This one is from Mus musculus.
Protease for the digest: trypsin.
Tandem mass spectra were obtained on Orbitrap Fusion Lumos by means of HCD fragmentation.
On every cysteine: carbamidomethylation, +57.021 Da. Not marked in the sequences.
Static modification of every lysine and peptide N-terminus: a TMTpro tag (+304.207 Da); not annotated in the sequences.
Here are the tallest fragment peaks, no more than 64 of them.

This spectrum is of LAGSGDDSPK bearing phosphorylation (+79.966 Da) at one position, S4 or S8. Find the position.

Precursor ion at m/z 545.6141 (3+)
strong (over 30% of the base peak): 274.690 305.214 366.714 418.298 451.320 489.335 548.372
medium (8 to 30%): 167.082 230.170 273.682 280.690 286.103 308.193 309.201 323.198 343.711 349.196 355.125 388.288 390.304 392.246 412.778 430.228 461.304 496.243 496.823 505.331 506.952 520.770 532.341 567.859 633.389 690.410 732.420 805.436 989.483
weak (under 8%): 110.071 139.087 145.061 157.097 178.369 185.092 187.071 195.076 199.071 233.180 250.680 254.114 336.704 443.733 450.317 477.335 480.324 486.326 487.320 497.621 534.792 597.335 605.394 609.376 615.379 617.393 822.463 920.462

The modification must be on S8, not on S4, to fit b4 at 633.389, b5 at 690.410 and b6 at 805.436. LAGSGDDS[+79.9663]PK, with S8 as the site.

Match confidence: 99%
Fragment annotation: 145.061 -> internal-GS | 274.690 -> y2^2 | 305.214 -> whole tag | 309.201 -> y3-H3PO4^2 | 366.714 -> y4-H3PO4^2 | 390.304 -> a1 | 418.298 -> b1 | 451.320 -> y1 | 489.335 -> b2 | 548.372 -> y2 | 605.394 -> a4 | 615.379 -> b4-H2O | 617.393 -> y3-H3PO4 | 633.389 -> b4 | 690.410 -> b5 | 732.420 -> y4-H3PO4 | 805.436 -> b6 | 920.462 -> b7 | 989.483 -> b8-H3PO4